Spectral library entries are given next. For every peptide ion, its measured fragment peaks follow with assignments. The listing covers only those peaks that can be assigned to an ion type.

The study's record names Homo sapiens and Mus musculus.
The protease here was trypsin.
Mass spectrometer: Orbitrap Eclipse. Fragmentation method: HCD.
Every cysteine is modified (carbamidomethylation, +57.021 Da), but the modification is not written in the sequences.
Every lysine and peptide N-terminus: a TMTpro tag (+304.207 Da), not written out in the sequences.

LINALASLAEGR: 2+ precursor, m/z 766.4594
x=1114.620 y=100 "y11"
x=1001.536 y=78 "y10"
x=987.611 y=27 "b7"
x=984.513 y=22 "y10-NH3"
x=969.604 y=21 "b7-H2O"
x=900.584 y=24 "b6"
x=887.493 y=35 "y9"
x=829.545 y=38 "b5"
x=816.457 y=36 "y8"
x=716.463 y=83 "b4"
x=645.424 y=28 "b3"
x=545.304 y=12 "y5"
x=531.382 y=21 "b2"
x=432.220 y=24 "y4"
x=418.298 y=88 "b1"
x=390.304 y=56 "a1"
x=361.182 y=14 "y3"
x=305.214 y=46 "intact tag"
x=299.172 y=18 "internal INA"
x=232.140 y=76 "y2"
x=175.119 y=45 "y1"
x=158.092 y=14 "y1-NH3"
Confidence: 99%

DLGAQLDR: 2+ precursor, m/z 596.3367
x=789.441 y=9 "b5"
x=772.431 y=33 "y7"
x=755.408 y=4 "y7-NH3"
x=661.383 y=12 "b4"
x=659.346 y=4 "y6"
x=633.390 y=5 "a4"
x=590.347 y=19 "b3"
x=533.324 y=5 "b2"
x=420.241 y=18 "b1"
x=403.229 y=5 "y3"
x=386.204 y=4 "y3-NH3"
x=370.209 y=6 "internal LGAQ"
x=305.214 y=11 "intact tag"
x=290.146 y=5 "y2"
x=273.119 y=4 "y2-NH3"
x=257.125 y=7 "internal GAQ"
x=242.150 y=4 "internal LGA"
x=175.119 y=100 "y1"
x=158.092 y=13 "y1-NH3"
Confidence: 99%

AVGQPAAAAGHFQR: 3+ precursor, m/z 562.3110
x=1025.526 y=31 "y10"
x=1008.500 y=3 "y10-NH3"
x=928.474 y=23 "y9"
x=857.437 y=49 "y8"
x=840.411 y=5 "y8-NH3"
x=811.463 y=3 "b6-NH3"
x=786.400 y=37 "y7"
x=769.373 y=3 "y7-NH3"
x=715.363 y=29 "y6"
x=698.337 y=4 "y6-NH3"
x=660.400 y=100 "b4"
x=644.326 y=24 "y5"
x=643.373 y=4 "b4-NH3"
x=632.405 y=19 "a4"
x=627.300 y=4 "y5-NH3"
x=587.304 y=7 "y4"
x=570.278 y=3 "y4-NH3"
x=532.342 y=40 "b3"
x=475.320 y=49 "b2"
x=450.246 y=12 "y3"
x=447.325 y=4 "a2"
x=433.219 y=4 "y3-NH3"
x=413.194 y=4 "internal HFQ"
x=393.704 y=3 "y7^2"
x=376.252 y=47 "b1"
x=358.185 y=5 "y6^2"
x=348.257 y=9 "a1"
x=342.156 y=4 "internal GHF"
x=337.162 y=4 "internal AAGH"
x=311.172 y=3 "internal PAAA"
x=305.215 y=8 "intact tag"
x=303.178 y=5 "y2"
x=294.156 y=5 "y4^2"
x=285.135 y=3 "internal HF"
x=276.134 y=3 "internal FQ"
x=266.125 y=6 "internal AGH"
x=240.134 y=13 "internal PAA"
x=195.088 y=6 "internal GH"
x=186.087 y=7 "internal GQ"
x=175.119 y=11 "y1"
x=169.097 y=17 "internal PA"
x=141.102 y=12 "internal PA-CO"
Confidence: 99%

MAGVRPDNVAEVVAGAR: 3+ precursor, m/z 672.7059
x=1197.622 y=100 "y12"
x=985.542 y=98 "y10"
x=802.456 y=25 "b5-NH3"
x=772.425 y=53 "y8"
x=722.881 y=60 "b11^2"
x=572.352 y=44 "y6"
x=564.313 y=32 "b3"
x=516.285 y=36 "b7^2"
x=436.255 y=24 "b1"
x=374.215 y=20 "y4"
x=357.188 y=28 "y4-NH3"
x=305.214 y=42 "intact tag"
x=286.151 y=23 "y3-NH3"
x=175.119 y=73 "y1"
x=158.092 y=29 "y1-NH3"
Confidence: 99%